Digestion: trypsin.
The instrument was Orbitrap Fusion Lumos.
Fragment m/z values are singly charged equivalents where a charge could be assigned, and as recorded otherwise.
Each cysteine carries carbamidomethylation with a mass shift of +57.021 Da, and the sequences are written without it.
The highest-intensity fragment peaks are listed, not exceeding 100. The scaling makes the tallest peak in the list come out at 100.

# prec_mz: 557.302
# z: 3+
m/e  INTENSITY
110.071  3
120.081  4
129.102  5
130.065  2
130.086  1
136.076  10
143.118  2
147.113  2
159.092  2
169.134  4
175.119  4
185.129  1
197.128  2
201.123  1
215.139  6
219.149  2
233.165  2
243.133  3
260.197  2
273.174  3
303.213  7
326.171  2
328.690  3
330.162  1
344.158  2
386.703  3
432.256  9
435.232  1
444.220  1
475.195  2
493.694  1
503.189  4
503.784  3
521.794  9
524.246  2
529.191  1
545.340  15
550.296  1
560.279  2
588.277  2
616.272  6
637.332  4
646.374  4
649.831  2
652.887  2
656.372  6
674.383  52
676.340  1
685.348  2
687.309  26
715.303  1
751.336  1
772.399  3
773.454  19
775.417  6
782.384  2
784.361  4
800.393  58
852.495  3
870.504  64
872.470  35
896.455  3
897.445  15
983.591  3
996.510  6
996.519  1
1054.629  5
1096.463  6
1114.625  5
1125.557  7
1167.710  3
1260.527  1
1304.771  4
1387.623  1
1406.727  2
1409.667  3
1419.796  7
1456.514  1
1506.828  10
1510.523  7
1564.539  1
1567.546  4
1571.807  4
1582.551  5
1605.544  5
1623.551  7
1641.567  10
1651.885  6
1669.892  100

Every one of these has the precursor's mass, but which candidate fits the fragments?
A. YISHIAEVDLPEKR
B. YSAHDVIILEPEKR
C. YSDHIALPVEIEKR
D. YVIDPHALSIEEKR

Final answer: C, YSDHIALPVEIEKR. The counts of b and y ions that match are 4 for A, 5 for B, 23 for C and 6 for D.

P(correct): 0.99
Peak identities: {"110.071": "immonium H", "136.076": "immonium Y", "169.134": "internal PV-CO", "175.119": "y1", "185.129": "internal IA", "197.128": "internal PV", "215.139": "internal EI-CO", "243.133": "internal EI", "273.174": "y4++", "303.213": "y2", "326.171": "internal PVE", "328.690": "y5-H2O++", "344.158": "b6++", "432.256": "y3", "475.195": "a4", "503.189": "b4", "545.340": "y4", "588.277": "a5", "616.272": "b5", "652.887": "y11++", "656.372": "y5-H2O", "674.383": "y5", "687.309": "b6", "772.399": "a7", "773.454": "y6", "782.384": "b7-H2O", "800.393": "b7", "852.495": "y7-H2O", "870.504": "y7", "897.445": "b8", "983.591": "y8", "996.519": "b9", "1054.629": "y9", "1125.557": "b10", "1167.710": "y10", "1304.771": "y11", "1419.796": "y12", "1506.828": "y13", "1669.892": "precursor"}